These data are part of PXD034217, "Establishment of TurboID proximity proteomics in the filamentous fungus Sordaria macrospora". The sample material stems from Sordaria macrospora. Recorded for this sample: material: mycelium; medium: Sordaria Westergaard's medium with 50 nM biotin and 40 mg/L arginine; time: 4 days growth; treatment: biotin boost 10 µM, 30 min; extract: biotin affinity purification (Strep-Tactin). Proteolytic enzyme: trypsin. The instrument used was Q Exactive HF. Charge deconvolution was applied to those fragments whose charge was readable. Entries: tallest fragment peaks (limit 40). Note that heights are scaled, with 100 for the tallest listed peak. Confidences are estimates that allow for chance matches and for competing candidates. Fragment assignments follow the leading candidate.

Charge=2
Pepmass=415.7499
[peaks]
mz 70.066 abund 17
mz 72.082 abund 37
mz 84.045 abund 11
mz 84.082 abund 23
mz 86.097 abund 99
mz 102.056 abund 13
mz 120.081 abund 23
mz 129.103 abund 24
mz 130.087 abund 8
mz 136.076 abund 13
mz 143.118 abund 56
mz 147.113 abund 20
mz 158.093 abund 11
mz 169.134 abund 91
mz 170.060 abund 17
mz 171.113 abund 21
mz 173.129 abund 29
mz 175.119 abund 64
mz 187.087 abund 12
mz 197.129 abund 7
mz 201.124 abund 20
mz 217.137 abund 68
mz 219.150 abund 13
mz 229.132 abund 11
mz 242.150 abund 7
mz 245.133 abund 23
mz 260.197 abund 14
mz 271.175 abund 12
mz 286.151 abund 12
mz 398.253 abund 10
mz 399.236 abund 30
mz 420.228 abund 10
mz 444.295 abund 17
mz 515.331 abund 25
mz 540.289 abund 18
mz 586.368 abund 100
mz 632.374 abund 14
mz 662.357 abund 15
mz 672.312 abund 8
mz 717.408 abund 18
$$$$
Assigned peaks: 175.119 -> y1 +R; 444.295 -> y4 +GVI; 515.331 -> y5 +A; 586.368 -> y6 +A; 717.408 -> y7 +M; 245.133 -> b2 +LM; 158.093 -> y1-NH3; 271.175 -> y2-NH3; 217.137 -> a2; 72.082 -> imm V; 86.097 -> imm L/I
Candidate peptides:
1) LMAAGVIR [99%]
Formula: C36H67N11O9S; Theoretical neutral mass: 829.4844 Da; Mass error: +1.0 ppm; Intensity explained: 46%; Protein's organism: Sordaria macrospora; Neutral mass: 829.485 Da; Stretches of unproven order: G5-I7